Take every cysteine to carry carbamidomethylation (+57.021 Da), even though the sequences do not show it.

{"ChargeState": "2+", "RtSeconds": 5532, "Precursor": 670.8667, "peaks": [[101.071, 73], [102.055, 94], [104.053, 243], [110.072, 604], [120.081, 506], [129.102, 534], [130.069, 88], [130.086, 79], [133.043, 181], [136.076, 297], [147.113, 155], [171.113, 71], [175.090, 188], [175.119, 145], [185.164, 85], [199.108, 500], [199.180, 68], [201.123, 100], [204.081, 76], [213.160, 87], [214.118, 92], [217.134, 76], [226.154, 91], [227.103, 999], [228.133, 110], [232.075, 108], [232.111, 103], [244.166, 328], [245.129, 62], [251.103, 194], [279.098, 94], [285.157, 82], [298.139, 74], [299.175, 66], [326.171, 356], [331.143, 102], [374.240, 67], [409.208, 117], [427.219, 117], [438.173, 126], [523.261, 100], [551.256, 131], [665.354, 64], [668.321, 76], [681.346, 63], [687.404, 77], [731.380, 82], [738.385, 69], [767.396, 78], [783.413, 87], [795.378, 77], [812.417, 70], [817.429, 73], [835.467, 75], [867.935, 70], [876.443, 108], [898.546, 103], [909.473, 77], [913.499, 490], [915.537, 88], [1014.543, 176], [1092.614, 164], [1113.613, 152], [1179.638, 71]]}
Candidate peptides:
  DYFGIKYPLPK (confidence 90%)
Mods: none | Chemical formula: C67H97N13O16 | Precursor error: +0.9 ppm | Intensity explained: 23% | Backbone bonds with an ion: 3 of 10 | Organism: Nematostella vectensis | Observed mass: 1339.719 Da | Order not shown by the fragments: D1-Y2, F3-L9
Fragment assignments: 120.081 is imm(F) | 129.102 is y1-H2O | 130.086 is y1-NH3 | 136.076 is imm(Y) | 147.113 is y1 | 226.154 is y2-H2O | 244.166 is y2 | 251.103 is a2 | 279.098 is b2 | 898.546 is y8-NH3

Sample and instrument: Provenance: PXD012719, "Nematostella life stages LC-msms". Sampled organism(s): Nematostella vectensis. Proteolysis was carried out with trypsin. Setup: Q Exactive, HCD.